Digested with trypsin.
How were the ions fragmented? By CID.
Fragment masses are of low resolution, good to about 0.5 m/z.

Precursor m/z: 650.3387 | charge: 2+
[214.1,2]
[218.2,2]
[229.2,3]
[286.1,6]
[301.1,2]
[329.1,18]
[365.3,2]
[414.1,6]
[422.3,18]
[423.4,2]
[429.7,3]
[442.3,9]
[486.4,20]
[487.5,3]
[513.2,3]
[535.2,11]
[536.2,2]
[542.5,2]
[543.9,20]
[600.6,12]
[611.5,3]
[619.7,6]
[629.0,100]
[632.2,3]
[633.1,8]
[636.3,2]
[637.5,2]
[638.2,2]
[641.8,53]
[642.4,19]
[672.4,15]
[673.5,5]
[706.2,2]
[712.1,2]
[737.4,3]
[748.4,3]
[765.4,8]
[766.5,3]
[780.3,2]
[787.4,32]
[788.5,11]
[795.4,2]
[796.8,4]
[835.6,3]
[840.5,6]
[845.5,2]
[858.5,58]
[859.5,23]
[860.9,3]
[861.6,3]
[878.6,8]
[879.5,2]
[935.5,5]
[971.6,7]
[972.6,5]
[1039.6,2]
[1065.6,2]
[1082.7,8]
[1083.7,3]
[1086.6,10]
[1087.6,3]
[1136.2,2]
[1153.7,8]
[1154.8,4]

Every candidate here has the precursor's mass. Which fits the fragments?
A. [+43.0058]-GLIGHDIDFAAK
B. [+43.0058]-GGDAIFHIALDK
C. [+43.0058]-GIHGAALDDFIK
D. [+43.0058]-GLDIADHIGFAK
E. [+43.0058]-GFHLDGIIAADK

D, peptide [+43.0058]-GLDIADHIGFAK.

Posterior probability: 0.85
Identified fragments:
b_2	214.1
y_2	218.2
a_3	301.1
b_3	329.1
y_3	365.3
y_4	422.3
y_4 13C	423.4
y_8^2	429.7
b_4	442.3
y_9^2	486.4
b_5	513.2
y_10^2	543.9
y_11^2	600.6
p-H2O^2	641.8
y_6	672.4
y_6 13C	673.5
a_7	737.4
b_7	765.4
b_7 13C	766.5
y_7	787.4
y_7 13C	788.5
y_8-H2O	840.5
y_8	858.5
y_8 13C	859.5
b_8	878.6
b_8 13C	879.5
b_9	935.5
y_9	971.6
y_9 13C	972.6
b_10	1082.7
b_10 13C	1083.7
y_10	1086.6
y_10 13C	1087.6
b_11	1153.7
b_11 13C	1154.8